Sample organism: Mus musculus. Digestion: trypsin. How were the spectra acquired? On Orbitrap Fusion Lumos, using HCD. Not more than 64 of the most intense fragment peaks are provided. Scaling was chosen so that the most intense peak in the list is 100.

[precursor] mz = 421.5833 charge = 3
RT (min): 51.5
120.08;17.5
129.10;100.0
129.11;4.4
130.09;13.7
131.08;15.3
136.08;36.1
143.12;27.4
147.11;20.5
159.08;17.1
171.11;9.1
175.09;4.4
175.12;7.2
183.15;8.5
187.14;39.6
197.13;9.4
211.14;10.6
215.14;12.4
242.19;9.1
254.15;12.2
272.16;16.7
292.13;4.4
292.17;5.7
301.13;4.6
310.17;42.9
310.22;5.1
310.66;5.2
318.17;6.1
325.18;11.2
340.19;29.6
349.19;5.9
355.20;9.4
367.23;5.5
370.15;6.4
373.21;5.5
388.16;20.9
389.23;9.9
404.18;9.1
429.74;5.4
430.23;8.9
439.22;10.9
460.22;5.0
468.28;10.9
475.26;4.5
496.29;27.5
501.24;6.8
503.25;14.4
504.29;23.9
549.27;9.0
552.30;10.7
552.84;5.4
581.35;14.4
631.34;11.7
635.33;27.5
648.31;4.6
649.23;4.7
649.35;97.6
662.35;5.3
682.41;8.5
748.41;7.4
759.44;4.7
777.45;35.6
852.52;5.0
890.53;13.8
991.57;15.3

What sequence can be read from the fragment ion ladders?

With m/z 421.5833 and charge 3+, the precursor has a neutral mass of 1261.728 Da.

y ladder as read from the C-terminus, with water plus a proton (19.018) as the base:
y1 147.11: +128.09 = K
y2 310.17: +163.06 = Y
y3 439.22: +129.05 = E
y4 552.30: +113.08 = L/I
y5 649.35: +97.05 = P
y6 777.45: +128.10 = K
y7 890.53: +113.08 = L/I
y8 991.57: +101.04 = T
Last y -> MH+ (whole peptide): 271.17 = an open gap

Reading from the N-terminal end, the b series starts at a proton (1.007):
b2 159.08: +158.07 = possibly A + S, or G + T (order not shown)
b3 272.16: +113.08 = L/I
b4 373.21: +101.05 = T

Together the steps give [gap 158.07]LTLKPLEYK, with each open stretch written as its mass. Any L could be I.

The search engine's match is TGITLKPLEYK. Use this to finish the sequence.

TG weighs 158.069, for the gap of 158.07.
Its calculated mass is 1261.728 Da, and the precursor gives 1261.728.

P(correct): 0.99
Assigned peaks: 129.10: y1-18; 130.09: y1-17; 131.08: a2; 136.08: immonium Y; 143.12: GI-28 internal; 147.11: y1; 159.08: b2; 171.11: GI internal; 183.15: PL-28 internal; 187.14: IT-28 internal; 197.13: IT-18 internal; 211.14: PL internal; 215.14: IT internal; 242.19: LK internal; 254.15: b3-18; 272.16: b3; 292.17: y2-18; 310.17: y2; 325.18: y5^2; 340.19: PLE internal; 355.20: b4-18; 373.21: b4; 389.23: y6^2; 439.22: y3; 468.28: b5-18; 496.29: y8^2; 503.25: PLEY internal; 552.30: y4; 552.84: y9^2; 581.35: y10^2; 631.34: y5-18; 649.35: y5; 759.44: y6-18; 777.45: y6; 890.53: y7; 991.57: y8